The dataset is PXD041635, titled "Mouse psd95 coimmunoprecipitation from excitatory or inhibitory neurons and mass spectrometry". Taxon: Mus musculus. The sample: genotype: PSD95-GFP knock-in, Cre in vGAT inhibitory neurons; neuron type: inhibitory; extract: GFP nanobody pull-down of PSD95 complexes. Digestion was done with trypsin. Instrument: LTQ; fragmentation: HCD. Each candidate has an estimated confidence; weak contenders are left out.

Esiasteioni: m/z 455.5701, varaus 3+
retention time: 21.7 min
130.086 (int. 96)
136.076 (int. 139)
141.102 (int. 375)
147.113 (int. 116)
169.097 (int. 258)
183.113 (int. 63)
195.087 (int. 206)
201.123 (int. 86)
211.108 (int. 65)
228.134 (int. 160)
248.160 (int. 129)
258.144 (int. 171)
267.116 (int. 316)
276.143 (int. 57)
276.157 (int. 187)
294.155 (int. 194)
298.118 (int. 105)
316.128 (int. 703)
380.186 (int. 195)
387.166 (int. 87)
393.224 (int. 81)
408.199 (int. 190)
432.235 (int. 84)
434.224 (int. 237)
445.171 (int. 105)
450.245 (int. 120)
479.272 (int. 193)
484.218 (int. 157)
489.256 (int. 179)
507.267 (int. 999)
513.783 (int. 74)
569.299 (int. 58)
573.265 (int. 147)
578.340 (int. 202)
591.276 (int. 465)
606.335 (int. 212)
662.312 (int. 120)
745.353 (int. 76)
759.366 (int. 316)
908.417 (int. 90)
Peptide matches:
1. HGVVGGVPAPW[Dioxidation]EK (90%)
Formula: C62H93N17O18
Calculated mass: 1363.6884 Da
Mass error: +0.0 ppm
Intensity explained: 77%
Bond coverage: 10 of 12
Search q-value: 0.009
Source protein: Glutamate receptor ionotropic, NMDA 2B (Grin2b, Q01097)
Residues: 1187-1199
Taxon: Mus musculus
Residues whose order the peaks leave open: H1-G2, P10-W11
Assignments: y1-NH3 130.086 | int(PA-CO) 141.102 | y1 147.113 | int(PA) 169.097 | b2 195.087 | y2-H2O 258.144 | b3-H2O 276.143 | y2 276.157 | b3 294.155 | int(PW[Dioxidation]) 316.128 | y6 2+ 380.186 | int(APW[Dioxidation]) 387.166 | b4 393.224 | b5-H2O 432.235 | int(PW[Dioxidation]E) 445.171 | b5 450.245 | a6 479.272 | int(PAPW[Dioxidation]) 484.218 | b6-H2O 489.256 | b6 507.267 | y4-H2O 573.265 | a7 578.340 | y4 591.276 | b7 606.335 | y5 662.312 | y6 759.366